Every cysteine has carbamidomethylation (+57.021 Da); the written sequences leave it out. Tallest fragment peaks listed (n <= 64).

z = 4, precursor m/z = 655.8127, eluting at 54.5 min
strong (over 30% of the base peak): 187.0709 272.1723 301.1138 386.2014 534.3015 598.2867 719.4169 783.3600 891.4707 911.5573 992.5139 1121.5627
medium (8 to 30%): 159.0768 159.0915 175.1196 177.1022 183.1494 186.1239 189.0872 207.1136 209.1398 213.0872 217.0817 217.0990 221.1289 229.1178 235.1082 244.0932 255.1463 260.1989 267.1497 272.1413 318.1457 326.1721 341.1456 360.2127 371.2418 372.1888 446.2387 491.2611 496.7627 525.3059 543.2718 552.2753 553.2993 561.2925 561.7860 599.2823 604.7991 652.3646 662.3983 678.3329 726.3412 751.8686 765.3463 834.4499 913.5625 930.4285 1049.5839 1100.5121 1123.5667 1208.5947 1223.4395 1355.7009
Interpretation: KAADPDQGFSTFFSETGN[Deamidated]GKYVPR (prob. 99%)
Modifications: deamidation on N18; Matched intensity: 71%; Bonds covered: 18 of 23; Source protein: Tubulin alpha chain (MMYC01_202295, A0A175W8P0); Organism: Madurella mycetomatis; Order not fixed by the main ion series: K1-D4, P5-D6, S10-T11
Peaks accounted for: 159.0768 [internal TG] | 175.1196 [y1] | 186.1239 [y3++] | 187.0709 [internal AD] | 189.0872 [internal ST] | 207.1136 [internal FS-CO] | 213.0872 [internal DP] | 217.0817 [internal SE] | 217.0990 [internal FS-H2O] | 235.1082 [internal FS] | 244.0932 [internal DQ] | 255.1463 [y2-NH3] | 272.1723 [y2] | 301.1138 [internal DQG] | 341.1456 [internal PDQ] | 360.2127 [y6++] | 371.2418 [y3] | 386.2014 [b4] | 446.2387 [y8++] | 496.7627 [y9++] | 534.3015 [y4] | 552.2753 [y10-H2O++] | 561.2925 [y10++] | 598.2867 [b6] | 604.7991 [y11++] | 662.3983 [y5] | 678.3329 [y12++] | 719.4169 [y6] | 726.3412 [b7] | 751.8686 [y13++] | 765.3463 [b8-H2O] | 783.3600 [b8] | 834.4499 [y7] | 891.4707 [y8] | 930.4285 [b9] | 992.5139 [y9] | 1100.5121 [b11-H2O] | 1121.5627 [y10] | 1208.5947 [y11]

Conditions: This sample is of Madurella mycetomatis origin. Sample conditions: strain: MM55; material: mycelia; treatment: iron limitation; time: 7 days; medium: iron-deplete yeast nitrogen base with glucose and glutamine, pH 6.5; extract: SDS lysate, FASP tryptic digest. Enzymatic digestion was performed using trypsin. Acquisition: HCD on Q Exactive.